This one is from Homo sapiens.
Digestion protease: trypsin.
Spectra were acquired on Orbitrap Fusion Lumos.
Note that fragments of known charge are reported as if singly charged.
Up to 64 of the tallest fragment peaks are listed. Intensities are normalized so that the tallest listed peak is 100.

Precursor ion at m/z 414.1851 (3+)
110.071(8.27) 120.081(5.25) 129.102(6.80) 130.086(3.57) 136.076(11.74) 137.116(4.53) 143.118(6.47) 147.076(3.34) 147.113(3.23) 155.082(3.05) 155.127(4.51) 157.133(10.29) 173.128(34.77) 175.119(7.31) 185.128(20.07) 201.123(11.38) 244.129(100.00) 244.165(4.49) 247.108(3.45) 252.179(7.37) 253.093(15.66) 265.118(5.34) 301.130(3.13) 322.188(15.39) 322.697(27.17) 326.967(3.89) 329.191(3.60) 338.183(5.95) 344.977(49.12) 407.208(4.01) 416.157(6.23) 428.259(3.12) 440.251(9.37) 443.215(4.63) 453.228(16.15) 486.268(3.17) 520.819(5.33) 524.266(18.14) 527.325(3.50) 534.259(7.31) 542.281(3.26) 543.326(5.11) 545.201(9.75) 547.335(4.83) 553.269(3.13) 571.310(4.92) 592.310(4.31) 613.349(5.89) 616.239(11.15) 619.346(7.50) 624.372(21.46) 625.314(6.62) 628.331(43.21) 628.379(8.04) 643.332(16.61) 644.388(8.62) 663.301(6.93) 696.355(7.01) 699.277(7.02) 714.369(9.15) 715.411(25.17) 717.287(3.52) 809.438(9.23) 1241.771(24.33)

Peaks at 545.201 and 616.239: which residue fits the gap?
It works out to 71.038, which fits alanine (A) (residue mass 71.037).

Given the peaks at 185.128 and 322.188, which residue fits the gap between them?
The gap equals 137.060 and corresponds to histidine (H), which has a residue mass of 137.059.

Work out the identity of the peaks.
185.13 y1, 322.19 y2, 453.23 y3, 524.27 y4, 625.31 y5, 696.36 y6, 253.09 b2, 416.16 b3, 545.20 b4, 616.24 b5, 717.29 b6, 699.28 b6-H2O, 244.13 int(ATA), 110.07 H immonium, 136.08 Y immonium

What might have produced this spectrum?
DHYEATAMHR(+10.01)
Confidence: confident, 99%

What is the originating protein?
26S proteasome non-ATPase regulatory subunit 10 (PSMD10, O75832), residues 136 to 145.

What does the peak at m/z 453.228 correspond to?
For m/z 453.228, the assignment is y3: the last 3 residues (MHR), charge 1+.

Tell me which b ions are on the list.
b2, b3, b4, b5 and b6.

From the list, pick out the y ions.
y1, y2, y3, y4, y5 and y6.